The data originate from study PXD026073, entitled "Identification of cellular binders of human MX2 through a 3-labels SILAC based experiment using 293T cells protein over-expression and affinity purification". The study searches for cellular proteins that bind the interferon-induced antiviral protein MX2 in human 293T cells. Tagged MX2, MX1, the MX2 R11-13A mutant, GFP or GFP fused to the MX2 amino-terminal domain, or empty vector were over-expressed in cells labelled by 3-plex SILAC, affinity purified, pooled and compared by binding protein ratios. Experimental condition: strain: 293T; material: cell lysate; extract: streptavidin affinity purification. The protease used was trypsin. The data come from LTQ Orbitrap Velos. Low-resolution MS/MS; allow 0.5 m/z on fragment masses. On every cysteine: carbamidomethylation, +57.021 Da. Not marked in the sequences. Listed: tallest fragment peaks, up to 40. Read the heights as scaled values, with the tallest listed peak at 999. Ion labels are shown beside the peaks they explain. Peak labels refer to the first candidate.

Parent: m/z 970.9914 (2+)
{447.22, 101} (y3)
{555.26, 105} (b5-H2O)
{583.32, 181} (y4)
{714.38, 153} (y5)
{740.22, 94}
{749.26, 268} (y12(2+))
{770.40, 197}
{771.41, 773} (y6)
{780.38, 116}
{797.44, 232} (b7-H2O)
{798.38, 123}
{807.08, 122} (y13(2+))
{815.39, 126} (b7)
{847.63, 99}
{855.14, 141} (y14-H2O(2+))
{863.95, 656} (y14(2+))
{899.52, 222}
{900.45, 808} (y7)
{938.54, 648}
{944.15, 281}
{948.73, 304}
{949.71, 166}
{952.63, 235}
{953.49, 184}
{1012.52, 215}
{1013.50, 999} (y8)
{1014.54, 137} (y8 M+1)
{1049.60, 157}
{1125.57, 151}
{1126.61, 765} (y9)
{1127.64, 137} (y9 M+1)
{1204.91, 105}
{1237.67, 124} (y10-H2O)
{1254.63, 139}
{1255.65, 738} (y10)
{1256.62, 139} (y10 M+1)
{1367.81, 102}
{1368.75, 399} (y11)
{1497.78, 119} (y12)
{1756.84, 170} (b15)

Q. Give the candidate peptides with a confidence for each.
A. TLNDELEIIEGMK(+8)FDR(+10) - secure

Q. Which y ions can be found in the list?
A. y3, y4, y5, y6, y7, y8, y9, y10, y11, y12, y13 and y14.

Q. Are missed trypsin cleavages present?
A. It has none.